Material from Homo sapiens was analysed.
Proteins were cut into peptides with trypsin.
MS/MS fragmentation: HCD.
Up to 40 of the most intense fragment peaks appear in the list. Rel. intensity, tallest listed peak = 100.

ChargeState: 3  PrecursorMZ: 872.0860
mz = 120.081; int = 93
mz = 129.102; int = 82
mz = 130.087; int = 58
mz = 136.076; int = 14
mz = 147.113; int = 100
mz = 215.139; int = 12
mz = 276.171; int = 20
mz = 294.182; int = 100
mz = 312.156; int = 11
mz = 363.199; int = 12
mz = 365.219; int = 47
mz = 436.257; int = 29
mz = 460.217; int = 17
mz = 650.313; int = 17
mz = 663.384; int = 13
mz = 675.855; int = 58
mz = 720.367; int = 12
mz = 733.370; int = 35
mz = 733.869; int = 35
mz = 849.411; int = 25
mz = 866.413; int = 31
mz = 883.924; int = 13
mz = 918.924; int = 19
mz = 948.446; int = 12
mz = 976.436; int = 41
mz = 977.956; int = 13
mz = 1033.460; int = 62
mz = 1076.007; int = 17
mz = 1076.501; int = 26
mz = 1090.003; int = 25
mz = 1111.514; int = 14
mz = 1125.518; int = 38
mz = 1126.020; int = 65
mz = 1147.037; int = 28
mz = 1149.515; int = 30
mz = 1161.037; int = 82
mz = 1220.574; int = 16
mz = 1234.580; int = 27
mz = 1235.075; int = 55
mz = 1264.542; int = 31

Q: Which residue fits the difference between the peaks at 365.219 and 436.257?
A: A residue mass of 71.037, that of alanine (A), matches the observed gap of 71.038.

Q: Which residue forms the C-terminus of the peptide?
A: Lysine, i.e. K.

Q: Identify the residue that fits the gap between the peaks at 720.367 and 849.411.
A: It works out to 129.044, which fits glutamate (E) (residue mass 129.043).

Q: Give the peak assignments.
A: {"294.182": "y2", "147.113": "y1", "120.081": "imm(F)", "129.102": "y1-H2O", "1161.037": "b22++", "1126.020": "b21++ 13C", "1033.460": "b19++", "130.087": "y1-NH3", "675.855": "y12++", "1235.075": "b23++ 13C", "365.219": "y3", "976.436": "b18++", "1125.518": "b21++", "733.869": "y13++ 13C", "733.370": "y13++", "1264.542": "b12", "866.413": "precursor-NH3+++", "1149.515": "b11", "436.257": "y4", "1234.580": "b23++", "849.411": "b7", "1090.003": "b20++", "276.171": "y2-H2O", "918.924": "b17++", "460.217": "b4", "663.384": "y6", "215.139": "internal-IT", "720.367": "b6"}

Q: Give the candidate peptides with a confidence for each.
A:
* STRDFIEGGADDSITRDDNIAAFK - firm, 99%